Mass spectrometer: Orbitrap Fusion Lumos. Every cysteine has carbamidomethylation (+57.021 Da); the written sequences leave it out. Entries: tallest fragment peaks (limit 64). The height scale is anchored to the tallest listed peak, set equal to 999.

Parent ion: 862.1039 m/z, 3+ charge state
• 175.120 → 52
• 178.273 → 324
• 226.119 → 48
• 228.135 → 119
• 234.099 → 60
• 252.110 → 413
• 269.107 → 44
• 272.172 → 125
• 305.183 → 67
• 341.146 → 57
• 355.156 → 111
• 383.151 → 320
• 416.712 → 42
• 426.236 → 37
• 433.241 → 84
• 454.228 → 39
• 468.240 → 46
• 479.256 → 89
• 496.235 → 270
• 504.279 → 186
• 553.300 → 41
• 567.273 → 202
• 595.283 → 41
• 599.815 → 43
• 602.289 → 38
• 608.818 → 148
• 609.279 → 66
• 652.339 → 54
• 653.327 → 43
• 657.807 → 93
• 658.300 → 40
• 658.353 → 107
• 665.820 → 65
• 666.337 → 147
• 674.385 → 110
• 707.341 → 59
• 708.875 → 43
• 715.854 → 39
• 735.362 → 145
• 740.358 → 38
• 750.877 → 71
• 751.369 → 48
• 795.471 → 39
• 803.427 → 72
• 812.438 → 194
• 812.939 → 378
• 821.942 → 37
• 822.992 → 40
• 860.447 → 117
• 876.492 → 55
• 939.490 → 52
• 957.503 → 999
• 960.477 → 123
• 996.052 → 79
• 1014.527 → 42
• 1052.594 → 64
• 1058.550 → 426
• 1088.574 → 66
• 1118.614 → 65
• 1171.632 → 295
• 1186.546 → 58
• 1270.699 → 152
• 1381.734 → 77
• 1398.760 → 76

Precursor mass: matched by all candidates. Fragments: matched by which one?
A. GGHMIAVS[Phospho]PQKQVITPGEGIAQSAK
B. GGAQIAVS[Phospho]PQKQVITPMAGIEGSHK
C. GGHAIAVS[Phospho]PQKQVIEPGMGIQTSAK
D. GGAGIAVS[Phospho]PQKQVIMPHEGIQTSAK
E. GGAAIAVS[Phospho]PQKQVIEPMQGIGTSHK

A

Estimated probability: 0.99
Peak identities: 226.119 internal-PQ | 228.135 internal-QV | 234.099 b3-H2O | 252.110 b3 | 269.107 internal-HM | 305.183 y3 | 341.146 internal-PGEG | 355.156 a4 | 383.151 b4 | 416.712 b9-H3PO4^2 | 433.241 y4 | 454.228 internal-PGEGI | 468.240 a5 | 479.256 y10^2 | 496.235 b5 | 504.279 y5 | 567.273 b6 | 608.818 b12-H3PO4^2 | 657.807 b12^2 | 658.300 b12^2 M+1 | 658.353 b13-H3PO4^2 | 666.337 b7 | 674.385 y7 | 707.341 b13^2 | 735.362 b8-H3PO4 | 803.427 y8 | 860.447 y9 | 876.492 y17^2 | 939.490 y10-H2O | 957.503 y10 | 960.477 b10-H3PO4 | 996.052 y20-H3PO4^2 | 1052.594 y21-H3PO4^2 | 1058.550 y11 | 1088.574 b11-H3PO4 | 1171.632 y12 | 1186.546 b11 | 1270.699 y13 | 1381.734 y14-NH3 | 1398.760 y14